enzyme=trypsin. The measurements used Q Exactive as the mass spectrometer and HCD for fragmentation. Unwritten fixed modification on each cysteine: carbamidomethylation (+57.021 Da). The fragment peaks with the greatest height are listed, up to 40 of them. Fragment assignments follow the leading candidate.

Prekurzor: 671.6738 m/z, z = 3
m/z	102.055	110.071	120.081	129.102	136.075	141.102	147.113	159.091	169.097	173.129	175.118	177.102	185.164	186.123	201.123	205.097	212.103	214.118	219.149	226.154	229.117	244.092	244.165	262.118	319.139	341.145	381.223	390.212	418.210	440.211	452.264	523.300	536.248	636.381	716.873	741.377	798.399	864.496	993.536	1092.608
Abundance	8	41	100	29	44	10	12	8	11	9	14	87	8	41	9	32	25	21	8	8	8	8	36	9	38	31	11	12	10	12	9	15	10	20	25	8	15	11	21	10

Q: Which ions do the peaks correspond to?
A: {"Imm-F": 120.081, "a2": 177.102, "Imm-Y": 136.075, "Imm-H": 110.071, "int NV-CO": 186.123, "b3": 319.139, "y2": 244.165, "b2": 205.097, "int PNE": 341.145, "y1-H2O": 129.102, "int PN": 212.103, "y13^2+": 716.873, "int NV": 214.118, "y9": 993.536, "y6": 636.381, "y14^2+": 798.399, "y5": 523.300, "a4": 390.212, "int PNEV": 440.211, "y1": 147.113, "y8": 864.496, "y3": 381.223, "y10": 1092.608, "b4": 418.210, "int EV-CO": 201.123, "y4": 452.264, "int FN": 262.118, "Imm-E": 102.055, "int NE": 244.092, "y2-H2O": 226.154, "int EV": 229.117}

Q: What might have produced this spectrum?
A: GFNVYPNEVEEVLAAHPK 99%

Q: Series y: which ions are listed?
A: y1, y2, y3, y4, y5, y6, y8, y9, y10, y13 and y14.

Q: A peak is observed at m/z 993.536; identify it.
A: The ion at m/z 993.536 is y9, corresponding to the last 9 residues (EEVLAAHPK), charge 1+.

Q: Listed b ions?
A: b2, b3 and b4.